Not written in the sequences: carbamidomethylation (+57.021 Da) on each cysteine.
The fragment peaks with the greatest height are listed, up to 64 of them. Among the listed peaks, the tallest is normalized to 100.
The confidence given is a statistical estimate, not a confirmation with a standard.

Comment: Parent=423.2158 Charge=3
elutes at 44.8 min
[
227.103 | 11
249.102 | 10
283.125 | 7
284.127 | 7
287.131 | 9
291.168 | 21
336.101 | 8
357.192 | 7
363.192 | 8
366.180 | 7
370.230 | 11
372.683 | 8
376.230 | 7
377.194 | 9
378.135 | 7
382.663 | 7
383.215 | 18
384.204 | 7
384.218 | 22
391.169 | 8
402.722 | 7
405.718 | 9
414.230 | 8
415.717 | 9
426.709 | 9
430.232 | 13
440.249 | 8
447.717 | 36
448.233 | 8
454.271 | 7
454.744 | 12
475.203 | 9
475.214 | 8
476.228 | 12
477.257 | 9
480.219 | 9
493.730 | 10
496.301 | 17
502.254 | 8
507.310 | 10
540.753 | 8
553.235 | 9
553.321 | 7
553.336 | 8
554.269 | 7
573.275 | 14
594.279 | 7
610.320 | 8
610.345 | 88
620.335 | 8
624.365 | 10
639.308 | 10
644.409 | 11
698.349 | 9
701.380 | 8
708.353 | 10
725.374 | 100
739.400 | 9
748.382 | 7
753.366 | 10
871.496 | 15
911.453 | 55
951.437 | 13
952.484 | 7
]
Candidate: AVWWDGGIHAR
How sure: 0.99
Modifications: none
Calculated monoisotopic mass: 1266.6258 Da
Precursor mass error: -0.2 ppm
Matched intensity: 42%
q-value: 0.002
Assigned peaks: {"y3": 383.215, "y4": 496.301, "y5": 553.321, "y6": 610.345, "y7": 725.374, "y7^2": 363.192, "y8": 911.453, "b3": 357.192, "y7-17": 708.353, "y8-17^2": 447.717, "y9-17^2": 540.753}

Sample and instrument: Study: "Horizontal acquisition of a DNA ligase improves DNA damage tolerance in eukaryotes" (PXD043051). Organism: Adineta vaga. Protease used: trypsin. The instrument was timsTOF Pro.